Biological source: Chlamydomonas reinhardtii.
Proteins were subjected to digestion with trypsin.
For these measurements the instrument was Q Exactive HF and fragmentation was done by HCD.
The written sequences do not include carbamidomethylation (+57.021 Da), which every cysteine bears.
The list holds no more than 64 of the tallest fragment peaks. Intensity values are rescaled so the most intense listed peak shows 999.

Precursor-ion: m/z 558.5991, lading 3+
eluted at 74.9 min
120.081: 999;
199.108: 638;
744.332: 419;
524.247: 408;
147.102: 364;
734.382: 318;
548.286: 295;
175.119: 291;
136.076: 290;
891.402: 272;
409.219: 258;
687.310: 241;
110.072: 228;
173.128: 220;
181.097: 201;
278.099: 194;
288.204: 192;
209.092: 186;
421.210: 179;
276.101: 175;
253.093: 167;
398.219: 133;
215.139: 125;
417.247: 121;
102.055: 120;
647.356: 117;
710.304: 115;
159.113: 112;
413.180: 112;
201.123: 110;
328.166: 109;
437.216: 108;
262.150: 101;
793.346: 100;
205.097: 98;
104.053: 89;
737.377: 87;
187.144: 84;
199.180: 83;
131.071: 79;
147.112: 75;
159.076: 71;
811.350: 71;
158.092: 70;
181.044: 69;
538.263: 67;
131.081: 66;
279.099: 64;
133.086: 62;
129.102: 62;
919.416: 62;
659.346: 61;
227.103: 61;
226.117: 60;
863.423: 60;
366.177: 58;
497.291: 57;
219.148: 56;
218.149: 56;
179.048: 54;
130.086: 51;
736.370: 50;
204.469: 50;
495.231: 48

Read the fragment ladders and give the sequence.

For the precursor at m/z 558.5991 in charge state 3+, the neutral mass is 1672.775 Da.

The y-ion series, read from the C-terminus, with a start of 19.018 (water plus a proton):
y1 175.119: +156.101 = R
y2 288.204: +113.085 = L/I
y3 417.247: +129.043 = E
y4 548.286: +131.039 = M
y5 647.356: +99.070 = V
y6 734.382: +87.026 = S
y7 863.423: +129.041 = E
Subtract the last y ion from the whole peptide (MH+): 810.36 = a gap, not read here

Reading the b ions from the N-terminus, with a proton (1.007) as the start:
b2 253.093: +252.086 = tentatively D + H, order unknown
b3 366.177: +113.084 = L/I
b4 437.216: +71.039 = A
b5 538.263: +101.047 = T
b7 710.304: +172.041 = tentatively D + G, order unknown
b8 811.350: +101.046 = T

Together the steps give [252.086 Da]LAT[172.041 Da]TESVMELR, with each open stretch written as its mass. Any L could be I.

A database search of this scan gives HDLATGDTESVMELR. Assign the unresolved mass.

252.086 = HD (calculated 252.086)
172.041 = GD (calculated 172.048)
Calculated mass 1672.773 Da; observed 1672.775 Da.

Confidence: secure
Annotated peaks: 175.119 y1 | 288.204 y2 | 417.247 y3 | 548.286 y4 | 647.356 y5 | 734.382 y6 | 863.423 y7 | 253.093 b2 | 366.177 b3 | 437.216 b4 | 538.263 b5 | 710.304 b7 | 811.350 b8 | 158.092 y1-NH3 | 793.346 b8-H2O | 102.055 imm(E) | 104.053 imm(M) | 110.072 imm(H)
Probably mixed in: EPFGYDFSR, charge 2, m/z 559.25; its peaks: 227.103 b2 | 262.150 y2 | 409.219 y3 | 524.247 y4 | 687.310 y5 | 744.332 y6 | 891.402 y7